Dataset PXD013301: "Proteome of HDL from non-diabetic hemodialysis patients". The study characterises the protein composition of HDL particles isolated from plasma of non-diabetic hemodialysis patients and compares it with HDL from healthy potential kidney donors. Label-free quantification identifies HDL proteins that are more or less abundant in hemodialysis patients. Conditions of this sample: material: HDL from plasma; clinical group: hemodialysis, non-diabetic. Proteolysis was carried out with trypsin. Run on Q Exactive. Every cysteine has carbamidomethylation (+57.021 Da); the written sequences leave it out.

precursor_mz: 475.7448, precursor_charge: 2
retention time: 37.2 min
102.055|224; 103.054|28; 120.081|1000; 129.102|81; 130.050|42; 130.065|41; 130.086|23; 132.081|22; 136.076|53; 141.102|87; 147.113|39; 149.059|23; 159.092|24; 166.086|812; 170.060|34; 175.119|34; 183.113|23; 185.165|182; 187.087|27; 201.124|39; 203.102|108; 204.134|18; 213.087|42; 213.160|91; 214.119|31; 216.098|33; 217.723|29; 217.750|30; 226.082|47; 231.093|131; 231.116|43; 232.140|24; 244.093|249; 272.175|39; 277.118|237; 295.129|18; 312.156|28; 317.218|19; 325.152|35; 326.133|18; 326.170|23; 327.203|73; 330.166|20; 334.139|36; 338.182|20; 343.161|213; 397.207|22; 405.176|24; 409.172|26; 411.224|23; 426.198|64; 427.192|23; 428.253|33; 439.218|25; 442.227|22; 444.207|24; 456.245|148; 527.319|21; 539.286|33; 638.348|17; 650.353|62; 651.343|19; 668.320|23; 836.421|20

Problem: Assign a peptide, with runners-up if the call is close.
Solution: {"LVNEVTEF": 0.98}

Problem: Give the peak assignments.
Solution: 102.06 -> immonium E, 120.08 -> immonium F, 166.09 -> y1, 183.11 -> int. VT-H2O, 185.17 -> a2, 201.12 -> int. VT, 213.16 -> b2, 214.12 -> int. VN, 216.10 -> int. NE-CO, 226.08 -> int. NE-H2O, 244.09 -> int. NE, 277.12 -> y2-H2O, 295.13 -> y2, 312.16 -> int. EVT-H2O, 325.15 -> int. VNE-H2O, 327.20 -> b3, 330.17 -> int. EVT, 343.16 -> int. VNE, 428.25 -> a4, 439.22 -> b4-NH3, 442.23 -> int. VNEV, 444.21 -> int. NEVT, 456.25 -> b4, 638.35 -> b6-H2O

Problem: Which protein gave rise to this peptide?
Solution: Albumin (ALB, P02768), residues 66 to 73.

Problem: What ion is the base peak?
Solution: The annotation at m/z 120.081 is immonium F, which stands for the immonium ion of phenylalanine.

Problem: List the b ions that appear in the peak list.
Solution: b2, b3 and b4.